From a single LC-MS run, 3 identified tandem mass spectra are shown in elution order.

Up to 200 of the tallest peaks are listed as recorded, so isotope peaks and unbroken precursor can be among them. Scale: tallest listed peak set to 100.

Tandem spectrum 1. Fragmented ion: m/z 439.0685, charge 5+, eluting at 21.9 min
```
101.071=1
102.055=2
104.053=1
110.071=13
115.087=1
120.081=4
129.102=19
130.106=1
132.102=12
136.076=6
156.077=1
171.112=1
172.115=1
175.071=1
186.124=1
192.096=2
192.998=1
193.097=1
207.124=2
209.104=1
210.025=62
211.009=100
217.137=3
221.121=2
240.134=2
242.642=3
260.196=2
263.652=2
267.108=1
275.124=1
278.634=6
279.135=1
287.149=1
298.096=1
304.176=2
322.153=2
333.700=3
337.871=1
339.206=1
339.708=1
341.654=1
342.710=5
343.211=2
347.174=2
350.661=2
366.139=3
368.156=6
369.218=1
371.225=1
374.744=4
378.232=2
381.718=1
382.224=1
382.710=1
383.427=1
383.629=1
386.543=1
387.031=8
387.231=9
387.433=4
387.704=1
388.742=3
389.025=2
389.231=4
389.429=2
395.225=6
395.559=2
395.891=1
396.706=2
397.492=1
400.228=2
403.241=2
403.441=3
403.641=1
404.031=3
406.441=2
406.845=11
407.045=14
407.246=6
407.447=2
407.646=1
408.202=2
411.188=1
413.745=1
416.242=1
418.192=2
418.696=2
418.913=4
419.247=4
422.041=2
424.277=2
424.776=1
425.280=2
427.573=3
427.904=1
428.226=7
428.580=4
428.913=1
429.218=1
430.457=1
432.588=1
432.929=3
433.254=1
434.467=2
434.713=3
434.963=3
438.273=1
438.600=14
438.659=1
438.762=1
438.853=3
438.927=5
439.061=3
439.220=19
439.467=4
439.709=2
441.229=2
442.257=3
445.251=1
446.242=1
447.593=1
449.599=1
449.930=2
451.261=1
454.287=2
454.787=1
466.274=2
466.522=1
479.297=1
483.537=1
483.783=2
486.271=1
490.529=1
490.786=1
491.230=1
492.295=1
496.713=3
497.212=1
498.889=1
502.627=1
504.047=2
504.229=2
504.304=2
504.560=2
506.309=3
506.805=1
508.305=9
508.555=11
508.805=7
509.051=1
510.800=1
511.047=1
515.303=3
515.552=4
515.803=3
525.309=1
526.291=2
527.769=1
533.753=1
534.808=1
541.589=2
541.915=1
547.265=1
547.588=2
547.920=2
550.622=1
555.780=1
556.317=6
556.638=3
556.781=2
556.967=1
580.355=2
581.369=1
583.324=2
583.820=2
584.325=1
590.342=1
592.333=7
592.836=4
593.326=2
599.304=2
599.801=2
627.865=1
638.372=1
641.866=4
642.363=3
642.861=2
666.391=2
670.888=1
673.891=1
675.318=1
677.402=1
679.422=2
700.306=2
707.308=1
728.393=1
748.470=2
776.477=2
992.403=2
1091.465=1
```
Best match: ARAEKKAAGKGDVPTKRPPVL as its M+2 isotope, 0.90
Stretches of unproven order: A1-E4, P14-K16, P18-V20
Peak identities: 102.055 -> E immonium, 132.102 -> y1, 333.700 -> b6-H2O^2, 337.871 -> b10^3, 342.710 -> b6^2, 343.211 -> b6^2 isotope, 369.218 -> b7-H2O^2, 378.232 -> b7^2, 395.225 -> b12^3, 395.559 -> b12^3 isotope, 395.891 -> b12^3 2nd isotope, 413.745 -> b8^2, 425.280 -> y4, 428.226 -> b4, 433.254 -> b9-H2O^2, 442.257 -> b9^2, 454.287 -> y8^2, 454.787 -> y8^2 isotope, 502.627 -> y15^3, 506.309 -> b10^2, 534.808 -> b11^2, 556.317 -> b5, 581.369 -> y5, 583.324 -> b12-H2O^2, 583.820 -> b12-H2O^2 isotope, 584.325 -> b12-H2O^2 2nd isotope, 592.333 -> b12^2, 592.836 -> b12^2 isotope, 641.866 -> b13^2, 642.363 -> b13^2 isotope, 642.861 -> b13^2 2nd isotope, 673.891 -> y13-NH3^2

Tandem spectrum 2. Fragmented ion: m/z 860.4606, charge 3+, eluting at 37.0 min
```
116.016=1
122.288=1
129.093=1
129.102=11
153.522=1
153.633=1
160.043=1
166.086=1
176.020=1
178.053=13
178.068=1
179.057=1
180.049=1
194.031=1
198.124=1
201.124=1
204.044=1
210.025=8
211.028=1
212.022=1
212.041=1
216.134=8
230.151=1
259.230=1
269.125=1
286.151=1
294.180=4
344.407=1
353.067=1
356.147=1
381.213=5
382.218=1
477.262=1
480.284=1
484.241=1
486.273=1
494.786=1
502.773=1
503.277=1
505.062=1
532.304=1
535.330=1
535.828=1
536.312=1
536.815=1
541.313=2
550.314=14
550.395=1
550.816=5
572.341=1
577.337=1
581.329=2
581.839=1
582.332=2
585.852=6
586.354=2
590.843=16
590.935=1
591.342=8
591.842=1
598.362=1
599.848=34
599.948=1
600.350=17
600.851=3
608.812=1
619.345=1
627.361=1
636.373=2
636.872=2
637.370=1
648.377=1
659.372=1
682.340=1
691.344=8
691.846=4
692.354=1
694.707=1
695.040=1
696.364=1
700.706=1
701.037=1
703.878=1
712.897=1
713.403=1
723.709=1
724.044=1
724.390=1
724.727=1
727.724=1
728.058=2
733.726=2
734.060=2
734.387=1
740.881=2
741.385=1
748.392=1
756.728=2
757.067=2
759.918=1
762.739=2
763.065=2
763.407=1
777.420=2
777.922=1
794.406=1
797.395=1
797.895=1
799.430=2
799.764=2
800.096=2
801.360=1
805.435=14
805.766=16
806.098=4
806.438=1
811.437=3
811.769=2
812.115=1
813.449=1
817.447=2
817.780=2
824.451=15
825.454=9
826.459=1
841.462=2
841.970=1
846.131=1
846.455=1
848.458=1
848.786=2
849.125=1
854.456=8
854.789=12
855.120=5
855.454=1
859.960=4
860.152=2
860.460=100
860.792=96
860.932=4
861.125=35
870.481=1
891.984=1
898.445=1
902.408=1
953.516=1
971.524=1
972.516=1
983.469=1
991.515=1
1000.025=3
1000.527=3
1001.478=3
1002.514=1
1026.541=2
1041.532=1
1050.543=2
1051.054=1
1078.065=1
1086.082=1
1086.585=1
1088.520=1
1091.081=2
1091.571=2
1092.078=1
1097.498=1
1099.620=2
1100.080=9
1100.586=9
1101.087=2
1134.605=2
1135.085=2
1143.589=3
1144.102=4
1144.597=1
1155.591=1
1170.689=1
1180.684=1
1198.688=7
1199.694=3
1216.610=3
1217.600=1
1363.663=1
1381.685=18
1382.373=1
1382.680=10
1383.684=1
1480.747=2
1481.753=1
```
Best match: ERAKISQGTKVPEEKTTN[Deamidated]TVSKF, 0.98
Stretches of unproven order: A3-I5, S6-Q7
Peak identities: 166.086 -> y1, 198.124 -> internal-SK-H2O, 201.124 -> internal-IS, 216.134 -> internal-SK, 230.151 -> internal-TK, 269.125 -> b2-NH3, 286.151 -> b2, 294.180 -> y2, 356.147 -> internal-PEE, 381.213 -> y3, 382.218 -> y3 isotope, 477.262 -> b9-H2O^2, 480.284 -> y4, 484.241 -> internal-PEEK, 486.273 -> b9^2, 541.313 -> b10-H2O^2, 550.314 -> b10^2, 550.816 -> b10^2 isotope, 581.329 -> y5, 582.332 -> y5 isotope, 590.843 -> b11-H2O^2, 591.342 -> b11-H2O^2 isotope, 591.842 -> b11-H2O^2 2nd isotope, 598.362 -> b5, 599.848 -> b11^2, 600.350 -> b11^2 isotope, 600.851 -> b11^2 2nd isotope, 648.377 -> b12^2, 682.340 -> y12-H2O^2, 691.344 -> y12^2, 691.846 -> y12^2 isotope, 692.354 -> y12^2 2nd isotope, 696.364 -> y6, 703.878 -> b13-H2O^2, 712.897 -> b13^2, 713.403 -> b13^2 isotope, 740.881 -> y13^2, 741.385 -> y13^2 isotope, 777.420 -> b14^2, 777.922 -> b14^2 isotope, 797.395 -> y7, 813.449 -> b7, 817.447 -> y22^3, 817.780 -> y22^3 isotope, 841.462 -> b15^2, 841.970 -> b15^2 isotope, 846.455 -> y15-H2O^2, 854.456 -> precursor-H2O^3, 854.789 -> precursor-H2O^3 isotope, 855.120 -> precursor-H2O^3 2nd isotope, 855.454 -> precursor-H2O^3 3rd isotope, 860.460 -> precursor^3, 860.792 -> precursor^3 isotope, 861.125 -> precursor^3 2nd isotope, 870.481 -> b8, 891.984 -> b16^2, 898.445 -> y8, 953.516 -> b9-H2O, 971.524 -> b9, 991.515 -> y18^2, 1000.025 -> b18^2, 1000.527 -> b18^2 isotope, 1026.541 -> y9, 1041.532 -> b19-H2O^2, 1050.543 -> b19^2, 1051.054 -> b19^2 isotope, 1091.081 -> b20-H2O^2, 1099.620 -> b10, 1100.080 -> b20^2, 1100.586 -> b20^2 isotope, 1101.087 -> b20^2 2nd isotope, 1134.605 -> b21-H2O^2, 1135.085 -> b21-NH3^2, 1143.589 -> b21^2, 1155.591 -> y10, 1170.689 -> a11, 1180.684 -> b11-H2O, 1198.688 -> b11, 1199.694 -> b11 isotope, 1363.663 -> y12-H2O, 1381.685 -> y12, 1382.680 -> y12 isotope, 1383.684 -> y12 2nd isotope, 1480.747 -> y13, 1481.753 -> y13 isotope

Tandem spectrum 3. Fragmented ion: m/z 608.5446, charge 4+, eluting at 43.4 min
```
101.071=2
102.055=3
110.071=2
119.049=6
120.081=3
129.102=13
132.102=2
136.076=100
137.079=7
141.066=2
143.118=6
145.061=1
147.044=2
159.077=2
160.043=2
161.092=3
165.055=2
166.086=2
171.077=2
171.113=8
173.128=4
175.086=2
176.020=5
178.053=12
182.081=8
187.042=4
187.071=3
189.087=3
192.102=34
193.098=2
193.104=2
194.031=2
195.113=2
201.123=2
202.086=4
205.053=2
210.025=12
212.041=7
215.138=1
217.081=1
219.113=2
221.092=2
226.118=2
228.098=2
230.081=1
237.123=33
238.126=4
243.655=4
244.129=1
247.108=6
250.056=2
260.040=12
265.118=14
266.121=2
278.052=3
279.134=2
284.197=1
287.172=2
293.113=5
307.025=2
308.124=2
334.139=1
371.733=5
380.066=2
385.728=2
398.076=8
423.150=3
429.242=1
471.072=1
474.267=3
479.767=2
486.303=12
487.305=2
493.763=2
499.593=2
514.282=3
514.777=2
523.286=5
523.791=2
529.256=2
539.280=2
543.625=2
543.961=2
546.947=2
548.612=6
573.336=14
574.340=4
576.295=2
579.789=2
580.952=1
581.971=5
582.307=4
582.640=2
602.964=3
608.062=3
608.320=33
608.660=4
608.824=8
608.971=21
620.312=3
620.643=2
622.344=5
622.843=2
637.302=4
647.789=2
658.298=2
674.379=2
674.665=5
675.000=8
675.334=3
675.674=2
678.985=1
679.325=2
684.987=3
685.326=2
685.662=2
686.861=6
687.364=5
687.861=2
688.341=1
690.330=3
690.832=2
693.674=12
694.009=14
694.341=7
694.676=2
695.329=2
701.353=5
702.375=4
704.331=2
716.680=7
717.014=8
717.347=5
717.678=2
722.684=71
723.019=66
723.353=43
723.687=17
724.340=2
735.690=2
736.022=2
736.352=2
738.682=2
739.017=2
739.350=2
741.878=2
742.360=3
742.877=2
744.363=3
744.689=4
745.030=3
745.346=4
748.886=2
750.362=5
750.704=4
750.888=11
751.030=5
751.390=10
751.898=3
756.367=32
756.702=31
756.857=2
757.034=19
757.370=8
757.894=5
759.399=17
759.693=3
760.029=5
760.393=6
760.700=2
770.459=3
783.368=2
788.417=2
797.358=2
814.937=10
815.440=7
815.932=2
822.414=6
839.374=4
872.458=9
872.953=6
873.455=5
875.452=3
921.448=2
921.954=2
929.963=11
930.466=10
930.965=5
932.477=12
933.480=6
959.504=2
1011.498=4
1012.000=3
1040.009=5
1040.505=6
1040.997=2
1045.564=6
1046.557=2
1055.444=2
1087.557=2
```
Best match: YTSGYDDKQERQSLGESPRTL as its M+1 isotope, 0.99
Stretches of unproven order: R11-Q12, S13-L14, P18-T20
Peak identities: 101.071 -> Q immonium, 102.055 -> E immonium, 132.102 -> y1, 136.076 -> Y immonium, 137.079 -> Y immonium isotope, 143.118 -> internal-LG-CO, 145.061 -> internal-SG, 159.077 -> internal-GE-CO, 161.092 -> internal-TS-CO, 171.077 -> internal-TS-H2O, 171.113 -> internal-LG, 173.128 -> internal-SL-CO, 187.071 -> internal-GE, 189.087 -> internal-TS, 193.098 -> internal-GY-CO, 201.123 -> internal-SL, 215.138 -> y2-H2O, 217.081 -> internal-ES, 221.092 -> internal-GY, 237.123 -> a2, 238.126 -> a2 isotope, 243.655 -> y4^2, 244.129 -> internal-DK, 247.108 -> b2-H2O, 265.118 -> b2, 266.121 -> b2 isotope, 287.172 -> y5^2, 308.124 -> internal-SGY, 334.139 -> b3-H2O, 423.150 -> internal-SGYD, 486.303 -> y4, 487.305 -> y4 isotope, 543.625 -> y14^3, 543.961 -> y14^3 isotope, 573.336 -> y5, 574.340 -> y5 isotope, 581.971 -> y15^3, 582.307 -> y15^3 isotope, 582.640 -> y15^3 2nd isotope, 620.312 -> y16^3, 620.643 -> y16^3 isotope, 622.344 -> y11^2, 622.843 -> y11^2 isotope, 674.665 -> y17^3, 675.000 -> y17^3 isotope, 675.334 -> y17^3 2nd isotope, 675.674 -> y17^3 3rd isotope, 686.861 -> y12^2, 687.364 -> y12^2 isotope, 687.861 -> y12^2 2nd isotope, 693.674 -> y18^3, 694.009 -> y18^3 isotope, 694.341 -> y18^3 2nd isotope, 694.676 -> y18^3 3rd isotope, 702.375 -> y6, 722.684 -> y19^3, 723.019 -> y19^3 isotope, 723.353 -> y19^3 2nd isotope, 723.687 -> y19^3 3rd isotope, 741.878 -> y13-H2O^2, 750.888 -> y13^2, 751.390 -> y13^2 isotope, 751.898 -> y13^2 2nd isotope, 756.367 -> y20^3, 756.702 -> y20^3 isotope, 757.034 -> y20^3 2nd isotope, 757.370 -> y20^3 3rd isotope, 759.399 -> y7, 814.937 -> y14^2, 815.440 -> y14^2 isotope, 872.458 -> y15^2, 872.953 -> y15^2 isotope, 873.455 -> y15^2 2nd isotope, 921.448 -> y16-NH3^2, 921.954 -> y16-NH3^2 isotope, 929.963 -> y16^2, 930.466 -> y16^2 isotope, 930.965 -> y16^2 2nd isotope, 959.504 -> y9, 1011.498 -> y17^2, 1012.000 -> y17^2 isotope, 1040.009 -> y18^2, 1040.505 -> y18^2 isotope, 1040.997 -> y18^2 2nd isotope

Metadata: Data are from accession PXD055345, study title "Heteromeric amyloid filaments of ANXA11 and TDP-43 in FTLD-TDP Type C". Sampled organism(s): Homo sapiens. Sample conditions: material: prefrontal cortex, sarkosyl-insoluble filament extract; clinical group: FTLD-TDP type C; extract: sarkosyl-insoluble, chymotrypsin digest; fraction: 2. Digestion enzyme: chymotrypsin. MS2 spectra: HCD, acquired on Q Exactive Plus.